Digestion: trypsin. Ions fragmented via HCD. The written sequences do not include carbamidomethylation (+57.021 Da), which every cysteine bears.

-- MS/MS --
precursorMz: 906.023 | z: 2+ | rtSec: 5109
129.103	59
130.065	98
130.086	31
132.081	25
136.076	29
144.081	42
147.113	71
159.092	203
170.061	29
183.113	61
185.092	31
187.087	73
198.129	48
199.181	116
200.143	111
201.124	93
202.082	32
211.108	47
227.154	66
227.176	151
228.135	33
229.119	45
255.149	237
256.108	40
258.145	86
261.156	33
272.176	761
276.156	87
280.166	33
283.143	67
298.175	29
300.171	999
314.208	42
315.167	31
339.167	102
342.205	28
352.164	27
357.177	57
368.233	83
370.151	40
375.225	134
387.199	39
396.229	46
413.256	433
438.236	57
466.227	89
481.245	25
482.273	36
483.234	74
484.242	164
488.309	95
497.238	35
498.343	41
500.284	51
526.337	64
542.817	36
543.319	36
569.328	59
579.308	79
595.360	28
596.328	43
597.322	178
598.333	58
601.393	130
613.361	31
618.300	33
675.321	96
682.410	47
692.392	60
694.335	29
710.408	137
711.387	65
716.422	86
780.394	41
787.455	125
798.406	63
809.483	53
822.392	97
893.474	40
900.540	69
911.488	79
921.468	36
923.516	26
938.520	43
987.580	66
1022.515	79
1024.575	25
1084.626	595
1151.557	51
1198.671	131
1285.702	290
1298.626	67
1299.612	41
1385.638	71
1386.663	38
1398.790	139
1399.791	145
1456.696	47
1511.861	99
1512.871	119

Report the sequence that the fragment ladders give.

Converting the precursor at m/z 906.023 (2+) to neutral mass gives 1810.031 Da.

Stepping through the y ions from the C-terminus, beginning from water plus a proton (19.018):
y1 147.113: +128.095 = K
y2 276.156: +129.043 = E
y3 375.225: +99.069 = V
y4 488.309: +113.084 = L/I
y5 601.393: +113.084 = L/I
y6 716.422: +115.029 = D
y7 787.455: +71.033 = A
y8 900.540: +113.085 = L/I
y9 987.580: +87.040 = S
y10 1084.626: +97.046 = P
y11 1198.671: +114.045 = N
y12 1285.702: +87.031 = S
y13 1398.790: +113.088 = L/I
y14 1511.861: +113.071 = L/I
The last y ion falls 299.18 short of MH+, which corresponds to possibly L/I + W (order not shown)

b ions in order from the N-terminus, measured from a proton (1.007):
b2 300.171: +299.164 = possibly L/I + W (order not shown)
b3 413.256: +113.085 = L/I
b4 526.337: +113.081 = L/I
b? 1024.575: +498.238 = an unassigned stretch

Together the steps give [gap 299.164]LLSNPSLADLLVEK, with each open stretch written as its mass. L = Leu or Ile.

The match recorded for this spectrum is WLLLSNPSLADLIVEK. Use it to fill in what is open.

- WL: calculated 299.163, observed 299.164
Its calculated mass is 1810.024 Da, and the precursor gives 1810.031.

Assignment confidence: 0.99
Interpreted peaks:
y1-H2O	129.103
y1-NH3	130.086
y1	147.113
imm. W	159.092
internal-LS-H2O	183.113
internal-PS	185.092
internal-LL-CO	199.181
internal-LS	201.124
internal-SN	202.082
internal-LL	227.176
internal-DL	229.119
y2-H2O	258.145
a2	272.176
y2	276.156
internal-PSL-H2O	280.166
internal-PSL	298.175
b2	300.171
internal-LLS	314.208
internal-LSN	315.167
internal-DLI	342.205
y3	375.225
b3	413.256
internal-PSLAD	484.242
y4	488.309
a4	498.343
b4	526.337
y10 2+	542.817
y10 2+ iso1	543.319
b5-H2O	595.360
internal-PSLADL	597.322
y5	601.393
y6	716.422
y7	787.455
y8	900.540
y9	987.580
b9	1024.575
y10	1084.626
y11	1198.671
y12	1285.702
y13	1398.790
y13 iso1	1399.791
y14	1511.861
y14 iso1	1512.871